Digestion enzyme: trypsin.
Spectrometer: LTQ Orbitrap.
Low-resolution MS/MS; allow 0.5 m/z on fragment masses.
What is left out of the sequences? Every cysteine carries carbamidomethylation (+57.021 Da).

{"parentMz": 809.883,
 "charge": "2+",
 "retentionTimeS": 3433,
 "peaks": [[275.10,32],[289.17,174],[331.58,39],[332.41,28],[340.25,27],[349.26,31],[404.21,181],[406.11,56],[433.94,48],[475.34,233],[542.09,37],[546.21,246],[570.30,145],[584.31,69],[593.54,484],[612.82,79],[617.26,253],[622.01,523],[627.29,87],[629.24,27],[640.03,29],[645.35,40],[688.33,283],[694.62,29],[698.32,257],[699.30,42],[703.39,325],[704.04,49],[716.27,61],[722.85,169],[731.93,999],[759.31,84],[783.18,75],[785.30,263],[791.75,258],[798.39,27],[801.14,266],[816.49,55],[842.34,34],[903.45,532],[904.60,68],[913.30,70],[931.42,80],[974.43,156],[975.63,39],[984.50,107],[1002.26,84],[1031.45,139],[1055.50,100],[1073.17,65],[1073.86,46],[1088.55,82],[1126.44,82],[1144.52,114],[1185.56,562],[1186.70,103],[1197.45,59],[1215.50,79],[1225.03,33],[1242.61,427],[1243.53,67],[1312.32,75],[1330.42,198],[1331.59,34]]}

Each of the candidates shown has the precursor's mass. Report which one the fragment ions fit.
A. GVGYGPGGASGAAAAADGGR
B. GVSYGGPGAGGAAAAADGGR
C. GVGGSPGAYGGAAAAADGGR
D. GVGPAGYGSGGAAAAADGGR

A, sequence GVGYGPGGASGAAAAADGGR.

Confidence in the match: secure
Peaks accounted for: 289.17 [y3]; 349.26 [a4]; 404.21 [y4]; 406.11 [a5]; 475.34 [y5]; 546.21 [y6]; 570.30 [b7-H2O]; 584.31 [y15-H2O(2+)]; 593.54 [y15(2+)]; 612.82 [y16-H2O(2+)]; 617.26 [y7]; 622.01 [y16(2+)]; 627.29 [b8-H2O]; 645.35 [b8]; 688.33 [y8]; 698.32 [b9-H2O]; 703.39 [y17(2+)]; 716.27 [b9]; 722.85 [y18-H2O(2+)]; 731.93 [y18(2+)]; 759.31 [y9]; 785.30 [b10-H2O]; 798.39 [y10-H2O]; 801.14 [precursor-H2O(2+)]; 816.49 [y10]; 842.34 [b11-H2O]; 903.45 [y11]; 904.60 [y11 M+1]; 931.42 [b12]; 974.43 [y12]; 975.63 [y12 M+1]; 984.50 [b13-H2O]; 1031.45 [y13]; 1055.50 [b14-H2O]; 1088.55 [y14]; 1126.44 [b15-H2O]; 1144.52 [b15]; 1185.56 [y15]; 1186.70 [y15 M+1]; 1215.50 [b16]; 1242.61 [y16]; 1243.53 [y16 M+1]